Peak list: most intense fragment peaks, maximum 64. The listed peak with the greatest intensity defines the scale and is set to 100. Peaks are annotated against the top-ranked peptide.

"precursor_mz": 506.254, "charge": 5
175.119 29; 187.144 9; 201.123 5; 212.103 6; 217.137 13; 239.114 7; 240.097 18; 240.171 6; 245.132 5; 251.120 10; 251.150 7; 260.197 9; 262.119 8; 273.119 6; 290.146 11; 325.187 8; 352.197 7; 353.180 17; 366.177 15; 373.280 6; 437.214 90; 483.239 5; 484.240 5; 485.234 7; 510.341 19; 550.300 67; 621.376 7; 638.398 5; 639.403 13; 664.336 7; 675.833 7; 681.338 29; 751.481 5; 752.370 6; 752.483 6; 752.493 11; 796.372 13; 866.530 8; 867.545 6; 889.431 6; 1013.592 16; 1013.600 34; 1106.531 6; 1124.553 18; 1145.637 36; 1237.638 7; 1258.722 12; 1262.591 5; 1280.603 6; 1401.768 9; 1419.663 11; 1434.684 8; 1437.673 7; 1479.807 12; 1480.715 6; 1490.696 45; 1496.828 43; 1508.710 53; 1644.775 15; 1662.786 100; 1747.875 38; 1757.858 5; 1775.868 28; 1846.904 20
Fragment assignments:
y1 +R 175.119
y2 +D 290.146
y4 +LF 550.300
y5 +M 681.338
y6 +A 752.370
b3 +DLH 366.177
b4 +A 437.214
b6 +NI 664.336
b12 1437.673
b13 +A 1508.710
b15 +PG 1662.786
b16 +L 1775.868
b17 +A 1846.904
y2-NH3 273.119
b12-H2O 1419.663
b13-H2O 1490.696
b15-H2O 1644.775
b16-H2O 1757.858
a2 201.123
a13 1480.715
a16 1747.875
int ML-CO 217.137
int ML 245.132
int LH 251.150
Candidate sequences:
1. DLHANIKEEYHSAPGLAMLFDR, confident, 99%
Elemental formula: C112H171N31O34S
Calculated monoisotopic mass: 2526.2325 Da
Matched intensity: 58%
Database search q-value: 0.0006
Organism: Nematostella vectensis
Observed mass: 2526.234 Da
Order not fixed by the main ion series: D1-H3, N5-I6, K7-S12, P14-G15, L19-F20

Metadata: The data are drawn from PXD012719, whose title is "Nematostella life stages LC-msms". Sampled organism(s): Nematostella vectensis. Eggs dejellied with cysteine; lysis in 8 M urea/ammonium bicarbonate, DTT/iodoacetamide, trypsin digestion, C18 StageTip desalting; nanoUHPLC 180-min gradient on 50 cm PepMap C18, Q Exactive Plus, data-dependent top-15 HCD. Proteins were subjected to digestion with trypsin. The peak lists were processed by MaxQuant, which moves fragments of known charge to their 1+ m/z.